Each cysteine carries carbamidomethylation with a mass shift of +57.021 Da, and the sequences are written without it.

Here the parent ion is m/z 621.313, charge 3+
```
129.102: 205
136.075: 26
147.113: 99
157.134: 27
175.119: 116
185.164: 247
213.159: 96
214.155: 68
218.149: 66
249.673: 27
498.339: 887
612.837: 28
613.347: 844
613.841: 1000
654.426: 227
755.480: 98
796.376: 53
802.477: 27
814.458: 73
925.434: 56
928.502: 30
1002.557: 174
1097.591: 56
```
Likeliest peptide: LVSNASCTTNCGVPLLR
P(correct): 90%
Formula: C76H132N24O26S2
Theoretical neutral mass: 1860.9186 Da
Bonds covered: 6 of 16
Protein match: Erythrose-4-phosphate dehydrogenase (epd, Q88D63)
Residues: 154-170
Species: Pseudomonas putida
Observed mass: 1860.917 Da
Residues the ladder does not order: L1-V2, S3-T9, G12-V13, P14-L16
Fragment annotation: y1 175.119, a2 185.164, b2 213.159, y4^2 249.673, y4 498.339, y6 654.426, y7 814.458, y8 928.502

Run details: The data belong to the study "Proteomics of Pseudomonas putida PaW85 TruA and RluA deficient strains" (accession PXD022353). The sample was prepared from Pseudomonas putida KT2440. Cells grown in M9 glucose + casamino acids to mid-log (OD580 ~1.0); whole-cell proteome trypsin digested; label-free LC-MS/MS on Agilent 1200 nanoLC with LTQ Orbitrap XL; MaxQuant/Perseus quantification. Conditions of this sample: strain: PaW85 (KT2440 isogenic); material: whole cells; genotype: wild type; medium: M9 glucose + casamino acids; time: mid-log phase. Protein digestion was performed with trypsin. The peptides were measured on LTQ Orbitrap XL.